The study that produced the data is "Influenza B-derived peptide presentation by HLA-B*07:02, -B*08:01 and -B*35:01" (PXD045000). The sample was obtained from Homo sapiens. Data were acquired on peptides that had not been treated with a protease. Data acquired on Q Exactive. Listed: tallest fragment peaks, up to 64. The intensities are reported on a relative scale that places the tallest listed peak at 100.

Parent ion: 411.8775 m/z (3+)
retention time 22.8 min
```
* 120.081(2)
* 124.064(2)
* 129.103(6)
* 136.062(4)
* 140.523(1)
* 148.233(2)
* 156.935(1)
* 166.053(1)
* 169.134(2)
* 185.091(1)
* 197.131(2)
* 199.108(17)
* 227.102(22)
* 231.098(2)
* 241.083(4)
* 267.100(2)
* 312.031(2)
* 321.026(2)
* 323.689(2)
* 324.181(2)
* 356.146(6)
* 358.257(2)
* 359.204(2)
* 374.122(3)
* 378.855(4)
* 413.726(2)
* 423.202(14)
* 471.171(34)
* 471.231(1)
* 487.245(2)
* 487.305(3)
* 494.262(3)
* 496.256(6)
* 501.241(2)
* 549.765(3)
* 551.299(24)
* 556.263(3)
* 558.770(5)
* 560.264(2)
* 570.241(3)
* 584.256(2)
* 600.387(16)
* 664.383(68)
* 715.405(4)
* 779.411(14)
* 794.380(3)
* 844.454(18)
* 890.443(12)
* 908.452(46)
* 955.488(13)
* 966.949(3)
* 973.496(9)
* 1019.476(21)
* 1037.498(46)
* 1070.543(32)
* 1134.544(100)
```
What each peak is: 166.053: y1 | 169.134: a2 | 197.131: b2 | 199.108: PE-CO internal | 227.102: PE internal | 267.100: y2 | 323.689: y5-H2O(2+) | 324.181: y5-NH3(2+) | 356.146: PEE internal | 359.204: y3-CH4SO | 374.122: EED internal | 378.855: y9(3+) | 423.202: y3 | 471.171: PEED internal | 551.299: y4 | 558.770: y9-H2O(2+) | 570.241: b5 | 584.256: PEEDL internal | 600.387: y5-CH4SO | 664.383: y5 | 779.411: y6 | 844.454: y7-CH4SO | 890.443: y7-H2O | 908.452: y7 | 973.496: y8-CH4SO | 1019.476: y8-H2O | 1037.498: y8 | 1070.543: y9-CH4SO | 1134.544: y9
Possible sequences:
1) VPEEDLKRTM[+15.9949] - 0.99
Error: +2.9 ppm; Share of listed intensity explained: 87%; Cleavages seen: 9 of 9; Protein match: T-complex protein 1 subunit eta (CCT7, Q99832); Protein positions: 314-323; Measured neutral mass: 1232.611 Da; Order not shown by the fragments: none